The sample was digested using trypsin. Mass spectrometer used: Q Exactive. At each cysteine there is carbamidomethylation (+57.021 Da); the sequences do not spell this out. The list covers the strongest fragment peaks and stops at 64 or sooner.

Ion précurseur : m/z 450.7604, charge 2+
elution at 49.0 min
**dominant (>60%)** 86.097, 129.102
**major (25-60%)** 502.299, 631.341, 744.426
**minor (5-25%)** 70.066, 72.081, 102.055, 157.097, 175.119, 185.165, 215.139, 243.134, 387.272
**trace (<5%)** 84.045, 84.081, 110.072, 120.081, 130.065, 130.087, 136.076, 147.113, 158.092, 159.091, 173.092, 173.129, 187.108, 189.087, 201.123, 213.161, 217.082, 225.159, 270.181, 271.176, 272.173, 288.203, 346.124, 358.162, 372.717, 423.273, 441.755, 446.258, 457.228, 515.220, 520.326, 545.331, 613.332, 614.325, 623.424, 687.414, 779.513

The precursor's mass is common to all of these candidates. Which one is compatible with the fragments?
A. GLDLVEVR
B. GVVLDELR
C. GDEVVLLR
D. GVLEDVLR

Result: D, GVLEDVLR.

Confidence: very high, 99%
Assignments: L/I immonium at 86.097, a2 at 129.102, y4 at 502.299, y5 at 631.341, y6 at 744.426, b2 at 157.097, V immonium at 72.081, y1 at 175.119, y3 at 387.272, int. LE-CO at 215.139, int. LE at 243.134, E immonium at 102.055, int. VL-CO at 185.165, b3 at 270.181, y2-NH3 at 271.176, y5-H2O at 613.332, int. LED at 358.162, y2 at 288.203, int. VL at 213.161, y6²⁺ at 372.717, E-H2O immonium at 84.045, y1-NH3 at 158.092, int. VLED at 457.228, precursor-H2O²⁺ at 441.755